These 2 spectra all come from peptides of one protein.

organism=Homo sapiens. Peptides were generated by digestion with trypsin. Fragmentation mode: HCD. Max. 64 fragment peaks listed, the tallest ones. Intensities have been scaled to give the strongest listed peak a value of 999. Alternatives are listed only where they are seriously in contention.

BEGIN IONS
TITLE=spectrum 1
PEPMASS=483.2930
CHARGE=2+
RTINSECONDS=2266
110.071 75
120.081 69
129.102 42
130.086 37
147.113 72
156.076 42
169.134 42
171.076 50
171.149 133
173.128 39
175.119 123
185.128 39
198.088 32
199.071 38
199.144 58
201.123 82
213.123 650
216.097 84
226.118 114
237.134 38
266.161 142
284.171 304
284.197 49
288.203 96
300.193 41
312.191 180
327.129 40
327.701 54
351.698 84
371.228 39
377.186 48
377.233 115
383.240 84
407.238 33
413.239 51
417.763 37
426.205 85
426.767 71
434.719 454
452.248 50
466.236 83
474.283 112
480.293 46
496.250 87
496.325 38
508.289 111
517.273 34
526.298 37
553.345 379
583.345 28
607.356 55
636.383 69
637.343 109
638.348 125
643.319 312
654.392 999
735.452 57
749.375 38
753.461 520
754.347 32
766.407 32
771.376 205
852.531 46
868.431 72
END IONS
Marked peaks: 147.11 y1; 284.17 y2; 383.24 y3; 496.33 y4; 553.35 y5; 654.39 y6; 327.70 y6^2; 753.46 y7; 377.23 y7^2; 852.53 y8; 426.77 y8^2; 213.12 b2; 312.19 b3; 413.24 b4; 583.35 b6; 129.10 y1-H2O; 130.09 y1-NH3; 266.16 y2-H2O; 636.38 y6-H2O; 735.45 y7-H2O; 417.76 y8-H2O^2; 452.25 b5-H2O; 185.13 a2; 284.20 a3; 474.28 prec-H2O^2; 171.15 VV-CO internal; 173.13 VT-CO internal; 199.14 VV internal; 201.12 VT internal; 237.13 VH internal; 300.19 VVT internal; 371.23 VTGL internal; 407.24 GLVH internal; 110.07 Imm-H
Sequences that fit:
  [Acetyl]-AVVTGLVHK [confident]

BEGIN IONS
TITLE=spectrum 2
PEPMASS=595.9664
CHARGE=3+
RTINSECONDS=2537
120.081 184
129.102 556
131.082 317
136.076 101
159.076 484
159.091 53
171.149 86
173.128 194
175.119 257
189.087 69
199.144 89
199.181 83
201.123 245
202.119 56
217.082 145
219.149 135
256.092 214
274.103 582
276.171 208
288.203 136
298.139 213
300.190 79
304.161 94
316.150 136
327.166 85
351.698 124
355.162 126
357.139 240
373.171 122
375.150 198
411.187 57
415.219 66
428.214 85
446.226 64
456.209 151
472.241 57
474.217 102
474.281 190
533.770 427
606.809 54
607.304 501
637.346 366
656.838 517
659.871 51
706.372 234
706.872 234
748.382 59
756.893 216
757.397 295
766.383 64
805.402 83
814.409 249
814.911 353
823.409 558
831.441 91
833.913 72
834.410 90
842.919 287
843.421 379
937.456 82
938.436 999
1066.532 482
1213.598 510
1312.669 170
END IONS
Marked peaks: 175.12 y1; 288.20 y2; 474.28 y3; 637.35 y4; 766.38 y5; 823.41 y6; 938.44 y7; 1066.53 y8; 533.77 y8^2; 1213.60 y9; 607.30 y9^2; 1312.67 y10; 656.84 y10^2; 706.37 y11^2; 756.89 y12^2; 814.41 y13^2; 842.92 y14^2; 159.08 b2; 274.10 b3; 375.15 b4; 474.22 b5; 748.38 y12-NH3^2; 805.40 y13-H2O^2; 833.91 y14-H2O^2; 834.41 y14-NH3^2; 256.09 b3-H2O; 357.14 b4-H2O; 456.21 b5-H2O; 131.08 a2; 446.23 a5; 171.15 VV-CO internal; 173.13 TV-CO internal; 189.09 DT-CO internal; 199.14 VV internal; 201.12 TV internal; 217.08 DT internal; 276.17 FK internal; 298.14 DTV-H2O internal; 300.19 TVV internal; 316.15 DTV internal; 373.17 GDTV internal; 415.22 DTVV internal; 120.08 Imm-F; 136.08 Imm-Y; 159.09 Imm-W; 706.87 y11^2+i; 757.40 y12^2+i; 814.91 y13^2+i; 843.42 y14^2+i
Sequences that fit:
  TGDTVVFKDGQ[Deamidated]YWIR [confident]

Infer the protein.
Malonate--CoA ligase ACSF3, mitochondrial (ACSF3, Q4G176).

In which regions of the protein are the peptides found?
AVVTGLVHK (221-229), TGDTVVFKDGQYWIR (455-469).

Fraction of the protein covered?
The sequence coverage is 24 of 576 residues, equal to 4%.